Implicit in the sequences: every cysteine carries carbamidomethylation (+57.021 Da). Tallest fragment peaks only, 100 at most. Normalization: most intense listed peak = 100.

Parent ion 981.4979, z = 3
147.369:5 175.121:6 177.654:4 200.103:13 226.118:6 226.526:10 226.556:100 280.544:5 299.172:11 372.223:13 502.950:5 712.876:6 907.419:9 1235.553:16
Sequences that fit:
1. AQVVVDEIKAAGGDALAVGGDVSADDFPQK - low, 60%
Observed mass: 2941.472 Da
Marked peaks:
* 372.223 = y3 +PQK
* 907.419 = y8
* 1235.553 = y12
* 200.103 = b2 +AQ
* 299.172 = b3 +V
* 712.876 = b15^2+

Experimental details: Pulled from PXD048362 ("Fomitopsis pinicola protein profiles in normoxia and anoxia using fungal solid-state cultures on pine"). The sample material stems from Fomitopsis pinicola. Enzyme: trypsin. Data acquired on Orbitrap Exploris 480.